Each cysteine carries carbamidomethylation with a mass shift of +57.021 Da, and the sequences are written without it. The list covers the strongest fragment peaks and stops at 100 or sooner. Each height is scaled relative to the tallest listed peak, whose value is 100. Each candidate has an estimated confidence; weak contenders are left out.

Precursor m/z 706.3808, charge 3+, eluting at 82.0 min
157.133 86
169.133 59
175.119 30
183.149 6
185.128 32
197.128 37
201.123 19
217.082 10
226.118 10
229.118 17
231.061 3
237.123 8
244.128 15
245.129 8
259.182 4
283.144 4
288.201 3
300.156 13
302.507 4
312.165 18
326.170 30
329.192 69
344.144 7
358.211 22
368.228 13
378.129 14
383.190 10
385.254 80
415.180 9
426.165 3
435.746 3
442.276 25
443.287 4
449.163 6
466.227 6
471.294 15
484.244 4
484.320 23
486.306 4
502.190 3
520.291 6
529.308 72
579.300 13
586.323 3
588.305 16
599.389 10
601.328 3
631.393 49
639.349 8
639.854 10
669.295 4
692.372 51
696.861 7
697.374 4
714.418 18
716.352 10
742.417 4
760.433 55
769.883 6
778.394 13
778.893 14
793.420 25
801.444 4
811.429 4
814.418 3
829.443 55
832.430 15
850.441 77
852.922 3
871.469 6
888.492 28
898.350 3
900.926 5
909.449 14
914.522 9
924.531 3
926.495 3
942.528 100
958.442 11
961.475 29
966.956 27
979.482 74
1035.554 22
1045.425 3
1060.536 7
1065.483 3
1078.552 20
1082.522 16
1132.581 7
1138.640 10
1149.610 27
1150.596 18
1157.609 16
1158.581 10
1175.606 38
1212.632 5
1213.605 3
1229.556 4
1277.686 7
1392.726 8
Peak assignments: int(PV-CO) 169.133 | y1+ 175.119 | int(PV) 197.128 | a2+ 201.123 | b2+ 229.118 | int(DK) 244.128 | int(PF) 245.129 | y3-NH3+ 312.165 | int(PVE) 326.170 | y3+ 329.192 | b3+ 344.144 | int(PFL) 358.211 | int(PVEG) 383.190 | y4+ 442.276 | int(PFLL) 471.294 | int(KPFL) 486.306 | b9++ 520.291 | y5+ 529.308 | y11-H2O++ 579.300 | y11++ 588.305 | y6+ 692.372 | y7+ 793.420 | a7+ 801.444 | b7-H2O+ 811.429 | b7+ 829.443 | y8-H2O+ 832.430 | y8+ 850.441 | b8+ 942.528 | y9-H2O+ 961.475 | y9+ 979.482 | y10-H2O+ 1060.536 | y10+ 1078.552 | b10+ 1138.640 | y11-NH3+ 1158.581 | y11+ 1175.606
ID: DLDKPFLLPVEGTYSIPGR (0.99)
Mods: none
Chemical formula: C98H153N23O29
Theoretical neutral mass: 2116.1205 Da
Matched intensity: 55%
Backbone bonds with an ion: 13 of 18
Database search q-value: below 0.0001
Precursor neutral mass: 2116.121 Da
Residues whose order the peaks leave open: D1-L2, K4-L7, P17-G18
Probable second peptide in the scan: ALDDFYDKNFQEFVPLR (3+), giving b2+ 185.128 | y2+ 288.201 | b3+ 300.156 | y3+ 385.254 | b4+ 415.180 | y4+ 484.320 | y5+ 631.393 | y6+ 760.433 | y7+ 888.492 | y8+ 1035.554 | y9+ 1149.610 | y11+ 1392.726

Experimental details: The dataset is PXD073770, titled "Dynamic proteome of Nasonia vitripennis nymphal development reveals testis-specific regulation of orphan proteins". This one is from Nasonia vitripennis. The protein sample was treated with trypsin for digestion. Recorded on Q Exactive HF.